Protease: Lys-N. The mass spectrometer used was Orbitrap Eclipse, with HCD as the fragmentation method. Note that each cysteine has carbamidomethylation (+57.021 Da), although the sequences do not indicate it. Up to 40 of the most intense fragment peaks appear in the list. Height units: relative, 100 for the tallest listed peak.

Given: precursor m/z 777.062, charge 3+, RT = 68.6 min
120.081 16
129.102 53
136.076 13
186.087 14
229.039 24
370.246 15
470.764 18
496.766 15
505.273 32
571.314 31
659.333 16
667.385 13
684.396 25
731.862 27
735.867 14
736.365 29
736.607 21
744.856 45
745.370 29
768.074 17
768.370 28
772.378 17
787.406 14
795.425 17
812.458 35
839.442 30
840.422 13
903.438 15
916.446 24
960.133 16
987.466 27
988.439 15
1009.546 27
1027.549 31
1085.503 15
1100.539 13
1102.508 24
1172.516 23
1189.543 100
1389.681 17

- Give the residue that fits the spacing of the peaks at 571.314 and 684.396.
  They sit 113.082 apart, and that matches leucine or isoleucine (L/I) (residue mass 113.084).

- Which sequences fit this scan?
  KQISNLQQSISDAEQRGENAL [0.99]

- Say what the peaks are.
  b2-18^2 (120.08); int NA (186.09); b3 (370.25); b8^2 (470.76); b9-18^2 (505.27); b5 (571.31); b6-17 (667.39); b6 (684.40); y7 (787.41); b7-17 (795.43); b7 (812.46); y8 (916.45); y9 (987.47); b9-18 (1009.55); b9 (1027.55); y10-17 (1085.50); y10 (1102.51); y11-17 (1172.52); y11 (1189.54); y13 (1389.68)

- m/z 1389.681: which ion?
  m/z 1389.681 is y13: the last 13 residues (SISDAEQRGENAL), charge 1+.